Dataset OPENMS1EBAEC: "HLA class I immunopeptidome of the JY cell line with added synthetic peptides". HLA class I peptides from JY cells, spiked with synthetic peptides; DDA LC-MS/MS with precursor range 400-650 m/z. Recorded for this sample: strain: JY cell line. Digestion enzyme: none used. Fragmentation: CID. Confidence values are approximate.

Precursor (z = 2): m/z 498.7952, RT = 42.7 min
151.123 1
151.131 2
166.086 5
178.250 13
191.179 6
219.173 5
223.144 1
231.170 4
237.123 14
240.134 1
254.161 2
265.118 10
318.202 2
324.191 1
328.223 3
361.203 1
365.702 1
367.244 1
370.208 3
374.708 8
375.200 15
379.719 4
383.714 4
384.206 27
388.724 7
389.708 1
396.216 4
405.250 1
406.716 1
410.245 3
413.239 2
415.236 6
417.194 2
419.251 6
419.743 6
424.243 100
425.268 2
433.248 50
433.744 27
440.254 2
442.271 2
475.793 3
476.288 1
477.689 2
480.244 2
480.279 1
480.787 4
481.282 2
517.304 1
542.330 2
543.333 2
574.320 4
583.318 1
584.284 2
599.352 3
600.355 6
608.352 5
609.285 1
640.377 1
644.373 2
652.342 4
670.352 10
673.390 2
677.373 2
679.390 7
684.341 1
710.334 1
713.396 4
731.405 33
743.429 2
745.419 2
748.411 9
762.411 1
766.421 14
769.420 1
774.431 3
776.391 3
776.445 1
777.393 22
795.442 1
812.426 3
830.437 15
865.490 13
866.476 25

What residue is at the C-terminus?
That is leucine or isoleucine (L/I).

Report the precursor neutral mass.
In daltons, 995.576, from (m/z − 1.00728) × 2.

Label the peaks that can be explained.
743.429	y7
254.161	b2 +RP
367.244	b3 +I
583.318	b5 +TD
670.352	b6 +S
384.206	b7^2+ +P
866.476	b8 +V
433.744	b8^2+
652.342	b6-H2O
375.200	b7-H2O^2+

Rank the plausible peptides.
1) RPITDSPVL-[Amidated] (very likely, 90%)

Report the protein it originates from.
Methionine adenosyltransferase 2 subunit beta (MAT2B, Q9NZL9), residues 277 to 285.

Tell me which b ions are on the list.
b2, b3, b5, b6, b7 and b8.